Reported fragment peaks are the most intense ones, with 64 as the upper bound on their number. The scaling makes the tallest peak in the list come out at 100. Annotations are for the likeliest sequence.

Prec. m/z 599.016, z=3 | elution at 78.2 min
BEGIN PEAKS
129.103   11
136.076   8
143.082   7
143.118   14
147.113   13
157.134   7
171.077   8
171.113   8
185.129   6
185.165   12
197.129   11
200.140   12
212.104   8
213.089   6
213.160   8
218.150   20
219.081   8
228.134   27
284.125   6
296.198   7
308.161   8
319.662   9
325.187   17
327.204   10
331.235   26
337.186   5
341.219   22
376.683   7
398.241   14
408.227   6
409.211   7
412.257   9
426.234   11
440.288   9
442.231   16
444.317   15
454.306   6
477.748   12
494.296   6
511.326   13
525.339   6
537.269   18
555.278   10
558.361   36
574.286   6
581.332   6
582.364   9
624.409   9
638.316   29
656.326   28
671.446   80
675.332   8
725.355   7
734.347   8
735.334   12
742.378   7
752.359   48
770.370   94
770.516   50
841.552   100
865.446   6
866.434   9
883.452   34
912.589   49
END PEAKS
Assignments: 129.103 y1-H2O, 143.082 int. AA, 143.118 int. AV-CO, 147.113 y1, 157.134 int. IA-CO, 171.113 int. AV, 185.129 int. IA, 185.165 int. VI-CO, 200.140 y2-H2O, 212.104 b2, 213.160 int. VI, 218.150 y2, 228.134 int. NI, 308.161 b3-NH3, 325.187 b3, 327.204 int. VIN, 331.235 y3, 341.219 int. INI, 398.241 a4, 408.227 b4-H2O, 409.211 b4-NH3, 412.257 int. NILA, 426.234 b4, 440.288 int. VINI, 444.317 y4, 454.306 int. INIL, 537.269 b5-H2O, 555.278 b5, 558.361 y5, 638.316 b6-H2O, 656.326 b6, 671.446 y6, 742.378 a7, 752.359 b7-H2O, 770.370 b7, 770.516 y7, 841.552 y8, 865.446 b8-H2O, 866.434 b8-NH3, 883.452 b8, 912.589 y9
Peptide: NPLTETNIAAVINILAK, 95%
Mods: none
Chemical formula: C80H139N21O25
Protein match: SMEK domain-containing protein (GPY51_04850, A0A6L9JKB8)
Location: 170-186
Organism: Photorhabdus laumondii
Residues whose order the peaks leave open: N1-P2

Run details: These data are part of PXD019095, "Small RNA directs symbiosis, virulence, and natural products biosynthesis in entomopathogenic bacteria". The sample is from Photorhabdus laumondii. Protein cleavage by trypsin. Tandem mass spectra were obtained on Q Exactive.